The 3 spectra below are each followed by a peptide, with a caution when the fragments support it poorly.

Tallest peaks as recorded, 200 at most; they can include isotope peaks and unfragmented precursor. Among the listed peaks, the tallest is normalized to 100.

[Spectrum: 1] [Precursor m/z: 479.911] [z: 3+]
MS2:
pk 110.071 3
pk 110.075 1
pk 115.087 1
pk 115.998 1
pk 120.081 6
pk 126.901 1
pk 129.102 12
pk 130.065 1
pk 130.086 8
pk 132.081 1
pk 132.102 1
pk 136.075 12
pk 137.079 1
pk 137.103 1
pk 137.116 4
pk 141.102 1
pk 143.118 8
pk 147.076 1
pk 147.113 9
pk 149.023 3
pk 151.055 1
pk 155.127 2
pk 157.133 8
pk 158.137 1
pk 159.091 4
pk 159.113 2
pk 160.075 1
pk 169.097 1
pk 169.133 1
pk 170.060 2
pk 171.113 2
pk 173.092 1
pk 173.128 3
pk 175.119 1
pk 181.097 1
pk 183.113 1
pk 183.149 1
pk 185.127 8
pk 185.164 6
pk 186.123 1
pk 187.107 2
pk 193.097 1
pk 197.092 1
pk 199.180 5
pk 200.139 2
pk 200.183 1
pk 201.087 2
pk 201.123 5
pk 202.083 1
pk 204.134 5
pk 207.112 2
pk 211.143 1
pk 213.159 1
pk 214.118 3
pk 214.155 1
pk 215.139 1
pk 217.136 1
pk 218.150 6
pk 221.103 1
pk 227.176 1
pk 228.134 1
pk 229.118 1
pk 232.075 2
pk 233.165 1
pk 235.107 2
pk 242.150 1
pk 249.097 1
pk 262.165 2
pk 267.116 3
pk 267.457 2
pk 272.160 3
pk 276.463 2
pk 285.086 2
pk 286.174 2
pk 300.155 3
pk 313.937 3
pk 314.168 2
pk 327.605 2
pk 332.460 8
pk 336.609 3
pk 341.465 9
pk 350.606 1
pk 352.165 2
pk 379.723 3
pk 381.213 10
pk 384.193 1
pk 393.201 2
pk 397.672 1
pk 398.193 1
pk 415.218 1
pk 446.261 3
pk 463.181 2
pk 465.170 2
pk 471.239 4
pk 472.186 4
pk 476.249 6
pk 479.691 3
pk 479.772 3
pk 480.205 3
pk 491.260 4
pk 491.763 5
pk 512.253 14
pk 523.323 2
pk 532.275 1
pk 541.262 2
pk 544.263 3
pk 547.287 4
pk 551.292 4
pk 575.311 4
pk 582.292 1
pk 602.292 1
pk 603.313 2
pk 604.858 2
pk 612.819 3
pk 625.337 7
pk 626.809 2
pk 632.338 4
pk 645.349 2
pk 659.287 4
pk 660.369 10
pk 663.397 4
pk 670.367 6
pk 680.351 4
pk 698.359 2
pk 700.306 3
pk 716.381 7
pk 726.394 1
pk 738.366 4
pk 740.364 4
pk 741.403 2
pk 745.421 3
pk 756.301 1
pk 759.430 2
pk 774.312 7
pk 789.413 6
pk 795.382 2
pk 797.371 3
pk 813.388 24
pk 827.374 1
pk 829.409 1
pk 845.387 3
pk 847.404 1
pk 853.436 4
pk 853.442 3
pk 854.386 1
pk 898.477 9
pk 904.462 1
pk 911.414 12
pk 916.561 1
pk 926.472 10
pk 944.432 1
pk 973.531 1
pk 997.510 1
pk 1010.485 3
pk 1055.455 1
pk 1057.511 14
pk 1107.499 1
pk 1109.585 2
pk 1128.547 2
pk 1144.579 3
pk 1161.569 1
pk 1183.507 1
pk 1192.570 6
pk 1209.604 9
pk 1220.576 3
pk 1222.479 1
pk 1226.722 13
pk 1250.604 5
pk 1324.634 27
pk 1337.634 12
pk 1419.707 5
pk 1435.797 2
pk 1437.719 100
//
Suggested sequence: [Carbamidomethyl]-LDHKFDLMYAK
Conf.: 35%
Not ruled out: LDH[Carbamidomethyl]KFDLMYAK - 30%; LDHK[Carbamidomethyl]FDLMYAK - 5%; anything else - 30%
Peak labels (best match): 147.113 y1 | 218.150 y2 | 381.213 y3 | 512.253 y4 | 625.337 y5 | 740.364 y6 | 171.113 b1 | 551.292 b4 | 698.359 b5 | 813.388 b6 | 926.472 b7 | 1057.511 b8 | 1220.576 b9 | 129.102 y1-H2O | 130.086 y1-NH3 | 200.139 y2-H2O | 201.123 y2-NH3 | 997.510 y8-H2O | 680.351 b5-H2O | 795.382 b6-H2O | 398.193 b6-H2O++ | 143.118 a1 | 670.367 a5 | 898.477 a7 | 1437.719 prec | 110.071 immonium H | 120.081 immonium F | 136.075 immonium Y | 137.079 immonium Y isotope

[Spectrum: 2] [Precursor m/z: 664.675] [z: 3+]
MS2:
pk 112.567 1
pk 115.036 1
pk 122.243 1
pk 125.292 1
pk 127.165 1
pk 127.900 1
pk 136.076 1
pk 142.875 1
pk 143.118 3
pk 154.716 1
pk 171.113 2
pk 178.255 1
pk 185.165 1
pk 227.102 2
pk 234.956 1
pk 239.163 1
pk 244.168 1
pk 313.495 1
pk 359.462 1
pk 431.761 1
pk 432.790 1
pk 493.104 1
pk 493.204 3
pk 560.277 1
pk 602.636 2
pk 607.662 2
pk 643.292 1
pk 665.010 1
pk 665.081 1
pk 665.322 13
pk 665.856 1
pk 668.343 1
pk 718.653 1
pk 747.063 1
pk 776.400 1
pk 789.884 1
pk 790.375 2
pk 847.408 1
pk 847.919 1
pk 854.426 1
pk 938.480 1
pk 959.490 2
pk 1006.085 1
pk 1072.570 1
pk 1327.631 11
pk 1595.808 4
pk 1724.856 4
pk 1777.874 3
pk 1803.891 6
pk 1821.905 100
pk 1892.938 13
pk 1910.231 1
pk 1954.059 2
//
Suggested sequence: VAPEEHPVLLTEAPLNPK + a calcium ion in place of two protons (+37.947 Da) (site open)
Conf.: 25%
Not ruled out: anything else - 75%
Peak labels: 244.168 y2 | 1595.808 y14 | 1724.856 y15 | 1821.905 y16 | 1892.938 y17 | 171.113 b2 | 1803.891 y16-H2O | 143.118 a2 | 227.102 internal PE

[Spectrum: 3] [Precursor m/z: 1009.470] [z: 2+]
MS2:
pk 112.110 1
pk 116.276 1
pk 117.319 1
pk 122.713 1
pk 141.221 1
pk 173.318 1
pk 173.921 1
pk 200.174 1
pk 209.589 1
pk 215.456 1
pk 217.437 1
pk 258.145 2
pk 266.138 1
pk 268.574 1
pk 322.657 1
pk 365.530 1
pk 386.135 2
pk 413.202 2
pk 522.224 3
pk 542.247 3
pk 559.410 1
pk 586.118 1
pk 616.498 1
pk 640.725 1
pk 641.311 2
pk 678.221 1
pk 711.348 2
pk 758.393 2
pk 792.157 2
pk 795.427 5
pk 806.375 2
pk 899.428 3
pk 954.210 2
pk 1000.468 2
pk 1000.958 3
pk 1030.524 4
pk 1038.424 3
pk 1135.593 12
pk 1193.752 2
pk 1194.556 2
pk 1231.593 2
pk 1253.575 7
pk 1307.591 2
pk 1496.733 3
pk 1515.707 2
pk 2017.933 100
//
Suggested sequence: [Carbamidomethyl]-YPIEHGIITNWDDMEK
Conf.: 35%
Not ruled out: anything else - 65%
Peak labels: 522.224 y4 | 1038.424 y8 | 899.428 y15++ | 1496.733 b12 | 806.375 b13++ | 258.145 y2-H2O | 1000.468 prec-H2O++ | 1000.958 prec-NH3++ | 2017.933 prec

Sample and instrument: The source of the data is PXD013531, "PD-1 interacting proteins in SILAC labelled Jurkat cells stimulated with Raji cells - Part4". The specimen is from Homo sapiens. The digest was prepared with trypsin. The experiment used Orbitrap Fusion Lumos as its mass spectrometer. Peaks come from MaxQuant's processed lists, in which most multiply charged fragments are given as 1+.